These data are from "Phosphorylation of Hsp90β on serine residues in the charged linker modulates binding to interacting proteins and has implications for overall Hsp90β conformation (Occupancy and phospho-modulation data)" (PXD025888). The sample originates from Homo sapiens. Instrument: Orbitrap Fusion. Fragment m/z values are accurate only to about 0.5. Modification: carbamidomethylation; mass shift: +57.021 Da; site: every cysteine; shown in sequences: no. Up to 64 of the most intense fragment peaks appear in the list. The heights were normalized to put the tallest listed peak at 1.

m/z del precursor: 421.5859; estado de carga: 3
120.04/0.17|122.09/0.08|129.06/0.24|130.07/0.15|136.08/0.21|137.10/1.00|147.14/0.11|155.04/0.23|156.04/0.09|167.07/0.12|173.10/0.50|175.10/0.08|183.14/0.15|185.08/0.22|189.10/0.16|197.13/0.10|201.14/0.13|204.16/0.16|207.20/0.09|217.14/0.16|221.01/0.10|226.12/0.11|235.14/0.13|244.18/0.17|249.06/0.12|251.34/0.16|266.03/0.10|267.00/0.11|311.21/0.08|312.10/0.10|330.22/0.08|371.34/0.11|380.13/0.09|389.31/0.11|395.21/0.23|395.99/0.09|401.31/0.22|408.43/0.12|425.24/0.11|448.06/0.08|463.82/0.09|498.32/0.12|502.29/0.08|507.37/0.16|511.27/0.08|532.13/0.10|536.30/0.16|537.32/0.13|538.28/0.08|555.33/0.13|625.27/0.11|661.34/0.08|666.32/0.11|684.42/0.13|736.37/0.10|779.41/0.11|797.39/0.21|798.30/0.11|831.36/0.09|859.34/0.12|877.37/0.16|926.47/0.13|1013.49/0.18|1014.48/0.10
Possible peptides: no reliable match